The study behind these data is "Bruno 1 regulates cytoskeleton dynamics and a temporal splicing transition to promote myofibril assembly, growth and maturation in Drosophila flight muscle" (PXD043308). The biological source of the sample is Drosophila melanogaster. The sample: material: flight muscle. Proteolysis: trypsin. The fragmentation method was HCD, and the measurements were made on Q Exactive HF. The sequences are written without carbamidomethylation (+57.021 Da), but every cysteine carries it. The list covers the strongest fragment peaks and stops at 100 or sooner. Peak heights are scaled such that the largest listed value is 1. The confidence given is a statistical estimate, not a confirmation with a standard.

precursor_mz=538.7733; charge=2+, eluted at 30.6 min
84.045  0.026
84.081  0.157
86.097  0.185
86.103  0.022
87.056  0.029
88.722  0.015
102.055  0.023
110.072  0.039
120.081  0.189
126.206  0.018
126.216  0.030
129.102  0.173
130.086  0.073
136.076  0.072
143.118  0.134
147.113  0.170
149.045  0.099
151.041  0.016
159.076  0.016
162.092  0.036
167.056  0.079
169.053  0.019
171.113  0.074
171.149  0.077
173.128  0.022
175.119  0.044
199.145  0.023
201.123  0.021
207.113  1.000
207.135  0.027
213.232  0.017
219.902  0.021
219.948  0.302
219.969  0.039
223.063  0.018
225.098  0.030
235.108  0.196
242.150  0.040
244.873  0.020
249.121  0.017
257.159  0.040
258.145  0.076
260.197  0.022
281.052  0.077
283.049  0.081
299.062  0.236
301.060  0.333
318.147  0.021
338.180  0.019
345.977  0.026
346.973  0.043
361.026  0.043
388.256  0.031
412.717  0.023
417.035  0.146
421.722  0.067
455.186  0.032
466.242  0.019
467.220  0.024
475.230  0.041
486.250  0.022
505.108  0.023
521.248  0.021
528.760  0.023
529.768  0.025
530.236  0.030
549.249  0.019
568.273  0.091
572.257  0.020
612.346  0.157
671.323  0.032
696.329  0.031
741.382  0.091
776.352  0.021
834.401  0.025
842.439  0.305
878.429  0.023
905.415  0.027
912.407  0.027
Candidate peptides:
- SFTESHLQK: confident
PTMs: none; Calculated monoisotopic mass: 1075.5298 Da; Matched intensity: 54%; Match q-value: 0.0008; Protein match: E3 ubiquitin-protein ligase UBR1 (Ubr1, Q9VX91); Taxon: Drosophila melanogaster; Precursor neutral mass: 1075.532 Da; Residues the ladder does not order: S1-F2, S5-H6, L7-Q8
Ion assignments: y1 +K = 147.113 | y3 +LQ = 388.256 | y5 +SH = 612.346 | y6 +E = 741.382 | y7 +T = 842.439 | y7++ = 421.722 | b2 +SF = 235.108 | y1-H2O = 129.102 | y1-NH3 = 130.086 | y2-H2O = 257.159 | y2-NH3 = 258.145 | y7-H2O++ = 412.717 | y8-H2O++ = 486.250 | b3-H2O = 318.147 | a2 = 207.113 | prec-H2O++ = 529.768 | SH internal = 225.098 | LQ internal = 242.150 | FT internal = 249.121 | SHL internal = 338.180 | TESH internal = 455.186 | SHLQ internal = 466.242 | immonium E-H2O = 84.045 | immonium K-NH3 = 84.081 | immonium L/I = 86.097 | immonium E = 102.055 | immonium H = 110.072 | immonium F = 120.081